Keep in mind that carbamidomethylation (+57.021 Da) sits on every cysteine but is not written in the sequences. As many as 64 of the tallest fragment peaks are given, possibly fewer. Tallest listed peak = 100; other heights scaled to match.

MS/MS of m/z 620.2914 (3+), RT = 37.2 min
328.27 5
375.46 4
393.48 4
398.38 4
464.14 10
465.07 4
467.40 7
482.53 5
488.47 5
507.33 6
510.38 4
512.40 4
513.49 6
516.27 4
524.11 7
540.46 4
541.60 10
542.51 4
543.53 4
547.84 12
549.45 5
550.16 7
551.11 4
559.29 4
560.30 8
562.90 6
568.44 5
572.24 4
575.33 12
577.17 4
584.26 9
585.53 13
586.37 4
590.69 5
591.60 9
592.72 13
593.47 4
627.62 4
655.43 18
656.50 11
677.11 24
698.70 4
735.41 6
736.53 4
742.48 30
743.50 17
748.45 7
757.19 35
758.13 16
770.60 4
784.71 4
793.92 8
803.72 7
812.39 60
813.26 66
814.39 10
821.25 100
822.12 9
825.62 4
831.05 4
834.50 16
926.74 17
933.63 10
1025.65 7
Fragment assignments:
398.38,y3 +HNK
655.43,y5 +PC
742.48,y6 +S
813.26,y7 +A
926.74,y8 +L
464.14,y8(2+)
1025.65,y9 +V
513.49,y9(2+)
562.90,y10(2+) +V
627.62,y11(2+) +E
677.11,y12(2+) +V
757.19,y13(2+) +C
821.25,y14(2+) +Q
547.84,y14(3+)
507.33,b4
735.41,b6 +VE
834.50,b7 +V
933.63,b8 +V
743.50,y6 13C
814.39,y7 13C
Proposed sequence: AM(ox)QCVEVVLASPCHNK
Conf.: 0.99
Could also be: none close
Explained intensity: 56% | Bond coverage: 11 of 15 | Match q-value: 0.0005

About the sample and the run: The sample originates from Drosophila melanogaster. Recorded for this sample: strain: S2; material: cells, immunoprecipitated gel band. The digesting enzyme was trypsin. The instrument was LTQ Orbitrap Elite, and the fragmentation method was CID. Fragment m/z values are accurate only to about 0.5.